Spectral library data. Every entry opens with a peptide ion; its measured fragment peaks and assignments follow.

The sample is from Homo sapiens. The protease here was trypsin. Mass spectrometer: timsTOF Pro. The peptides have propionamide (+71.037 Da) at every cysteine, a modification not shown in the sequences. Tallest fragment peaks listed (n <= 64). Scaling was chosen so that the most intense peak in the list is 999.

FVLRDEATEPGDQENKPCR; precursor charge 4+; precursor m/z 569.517
323.174 [58], 341.115 [52], 364.198 [49], 390.212 [67],
398.172 [109], 429.195 [71] (y3-NH3), 433.707 [50], 446.218 [370] (y3),
460.184 [50], 477.198 [64], 488.216 [55], 505.230 [101],
505.246 [158], 509.200 [56], 509.285 [90], 516.285 [53],
517.216 [53], 527.214 [67] (internal PGDQE), 550.748 [58] (y9-NH3++), 574.307 [70] (y4),
599.770 [122], 606.287 [385], 615.262 [66], 626.313 [50],
631.354 [57] (b5), 668.335 [97], 671.313 [171], 677.321 [59],
686.332 [59], 688.360 [241] (y5), 692.299 [66], 710.021 [58] (y18+++),
732.409 [59] (a6), 739.309 [62], 739.408 [62], 760.405 [106] (b6),
767.396 [59], 769.352 [235], 803.438 [145] (a7), 810.435 [56],
815.390 [148], 817.391 [97] (y6), 831.446 [63] (b7), 832.449 [115],
852.411 [122], 866.404 [999], 911.486 [54], 914.477 [175] (b8-H2O),
932.478 [116] (b8), 932.497 [58], 946.389 [247], 964.506 [59],
981.448 [79], 982.524 [79], 1021.546 [55], 1037.461 [182],
1048.441 [70], 1061.530 [110] (b9), 1117.510 [195] (y9), 1137.504 [86],
1214.555 [764] (y10), 1463.699 [51], 1546.968 [68], 2128.927 [63]
Probability correct: 90%